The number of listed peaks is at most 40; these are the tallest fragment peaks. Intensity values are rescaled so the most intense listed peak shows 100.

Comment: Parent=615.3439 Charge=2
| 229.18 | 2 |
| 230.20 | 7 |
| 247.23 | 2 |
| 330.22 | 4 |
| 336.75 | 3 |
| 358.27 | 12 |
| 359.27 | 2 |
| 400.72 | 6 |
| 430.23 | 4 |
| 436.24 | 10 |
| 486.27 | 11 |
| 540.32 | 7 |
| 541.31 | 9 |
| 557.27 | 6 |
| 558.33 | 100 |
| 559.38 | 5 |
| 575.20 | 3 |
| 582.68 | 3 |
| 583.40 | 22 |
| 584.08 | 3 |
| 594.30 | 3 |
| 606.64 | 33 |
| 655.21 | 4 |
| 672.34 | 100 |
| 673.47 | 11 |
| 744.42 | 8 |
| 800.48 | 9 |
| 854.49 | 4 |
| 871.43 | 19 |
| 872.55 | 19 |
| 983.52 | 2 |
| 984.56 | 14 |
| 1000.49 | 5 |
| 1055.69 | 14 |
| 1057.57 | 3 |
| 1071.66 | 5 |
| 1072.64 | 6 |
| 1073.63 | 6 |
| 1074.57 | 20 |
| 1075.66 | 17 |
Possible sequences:
#1 (tmt)-QQADQAIAR (0.99)
Error: +0.5 ppm
Intensity explained: 67%
Backbone bonds with an ion: 8 of 8
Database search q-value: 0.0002
From protein: Structural maintenance of chromosomes protein (PAPYR_1950, A0ABQ8UV10)
Species: Paratrimastix pyriformis
Precursor neutral mass: 1228.673 Da
Order not fixed by the main ion series: none
Annotation: 229.18 y2-17, 330.22 a1, 358.27 b1, 359.27 y3, 430.23 y4, 486.27 b2, 541.31 y5-17, 557.27 b3, 558.33 y5, 559.38 y5 M+1, 606.64 precursor-18^2, 672.34 b4, 744.42 y7, 800.48 b5, 871.43 b6, 984.56 b7, 1055.69 b8

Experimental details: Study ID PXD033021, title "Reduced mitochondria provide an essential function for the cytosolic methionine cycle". The sample originates from Paratrimastix pyriformis. Recorded for this sample: material: cells; tmt channels: differential centrifugation subcellular fractions (LOPIT). Protease used: trypsin. MS/MS on Orbitrap Fusion, fragmentation by CID. Fragments were measured at unit resolution, so match them within 0.5 m/z.